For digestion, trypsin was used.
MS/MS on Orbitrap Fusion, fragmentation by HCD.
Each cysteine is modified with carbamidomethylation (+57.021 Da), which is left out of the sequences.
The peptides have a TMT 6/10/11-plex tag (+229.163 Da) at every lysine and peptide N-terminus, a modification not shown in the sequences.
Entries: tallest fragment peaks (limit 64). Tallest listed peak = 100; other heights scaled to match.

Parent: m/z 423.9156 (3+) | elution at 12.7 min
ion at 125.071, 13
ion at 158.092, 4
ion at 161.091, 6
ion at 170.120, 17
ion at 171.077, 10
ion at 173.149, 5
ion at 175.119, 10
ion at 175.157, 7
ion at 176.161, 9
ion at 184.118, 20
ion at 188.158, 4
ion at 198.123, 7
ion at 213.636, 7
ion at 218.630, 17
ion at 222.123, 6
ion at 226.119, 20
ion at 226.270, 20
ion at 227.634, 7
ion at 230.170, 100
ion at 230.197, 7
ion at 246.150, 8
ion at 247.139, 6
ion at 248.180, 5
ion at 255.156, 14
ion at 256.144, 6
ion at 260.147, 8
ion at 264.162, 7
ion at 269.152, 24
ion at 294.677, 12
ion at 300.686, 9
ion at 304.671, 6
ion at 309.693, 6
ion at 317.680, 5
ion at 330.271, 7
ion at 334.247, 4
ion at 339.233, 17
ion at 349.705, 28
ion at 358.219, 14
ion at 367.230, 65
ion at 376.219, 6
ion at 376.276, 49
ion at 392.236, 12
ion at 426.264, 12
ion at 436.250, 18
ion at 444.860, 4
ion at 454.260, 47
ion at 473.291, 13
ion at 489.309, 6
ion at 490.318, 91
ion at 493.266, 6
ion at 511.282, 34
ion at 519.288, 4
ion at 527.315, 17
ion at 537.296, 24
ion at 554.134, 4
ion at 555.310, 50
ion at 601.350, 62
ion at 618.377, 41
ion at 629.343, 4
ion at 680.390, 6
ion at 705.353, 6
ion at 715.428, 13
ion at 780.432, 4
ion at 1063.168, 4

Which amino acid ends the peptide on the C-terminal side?
Residue: lysine (K).

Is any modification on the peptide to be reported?
The answer is no.

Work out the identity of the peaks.
184.118 b1++, 198.123 PQ-CO internal, 218.630 b2-H2O++, 226.119 PQ internal, 227.634 b2++, 230.170 tag ion, 269.152 b3-H2O++, 309.693 y3++, 317.680 b4-H2O++, 339.233 a1, 349.705 y4-NH3++, 358.219 y4++, 367.230 b1, 376.276 y1, 426.264 a2, 436.250 b2-H2O, 454.260 b2, 473.291 y2-NH3, 490.318 y2, 527.315 a3, 537.296 b3-H2O, 555.310 b3, 601.350 y3-NH3, 618.377 y3, 715.428 y4

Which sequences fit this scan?
- HSTPQNK [99%]

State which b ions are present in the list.
b1, b2 and b3.

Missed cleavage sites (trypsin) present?
The peptide contains none.